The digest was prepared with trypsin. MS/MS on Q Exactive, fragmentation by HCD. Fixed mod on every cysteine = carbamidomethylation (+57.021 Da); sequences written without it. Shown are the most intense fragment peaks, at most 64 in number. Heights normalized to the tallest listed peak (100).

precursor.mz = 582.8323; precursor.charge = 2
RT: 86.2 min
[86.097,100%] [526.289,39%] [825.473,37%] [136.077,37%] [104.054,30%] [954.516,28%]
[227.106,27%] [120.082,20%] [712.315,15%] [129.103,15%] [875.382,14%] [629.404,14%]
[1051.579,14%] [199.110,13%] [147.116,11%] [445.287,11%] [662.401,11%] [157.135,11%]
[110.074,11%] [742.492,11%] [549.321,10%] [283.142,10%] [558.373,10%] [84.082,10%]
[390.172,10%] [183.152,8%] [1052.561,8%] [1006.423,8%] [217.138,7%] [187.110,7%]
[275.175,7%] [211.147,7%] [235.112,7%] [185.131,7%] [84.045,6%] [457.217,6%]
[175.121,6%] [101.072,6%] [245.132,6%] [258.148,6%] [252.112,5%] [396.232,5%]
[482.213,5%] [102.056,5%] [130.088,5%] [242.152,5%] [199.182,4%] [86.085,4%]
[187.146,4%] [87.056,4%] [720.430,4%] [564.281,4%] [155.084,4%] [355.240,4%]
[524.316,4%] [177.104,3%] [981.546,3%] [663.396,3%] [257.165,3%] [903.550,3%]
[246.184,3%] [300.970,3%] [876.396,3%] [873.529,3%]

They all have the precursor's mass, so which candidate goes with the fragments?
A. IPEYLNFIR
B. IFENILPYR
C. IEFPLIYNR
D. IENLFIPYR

A - IPEYLNFIR. In terms of matched b and y ions, the counts are 7 for A, 2 for B, 2 for C and 2 for D.

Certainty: 99%
Labelled peaks:
- 84.045: E-H2O immonium
- 86.097: L/I immonium
- 87.056: N immonium
- 102.056: E immonium
- 120.082: F immonium
- 136.077: Y immonium
- 175.121: y1
- 183.152: a2
- 199.110: int. PE-CO
- 211.147: b2
- 227.106: int. PE
- 390.172: int. PEY
- 526.289: y8²⁺
- 549.321: y4
- 662.401: y5
- 825.473: y6
- 954.516: y7
- 1051.579: y8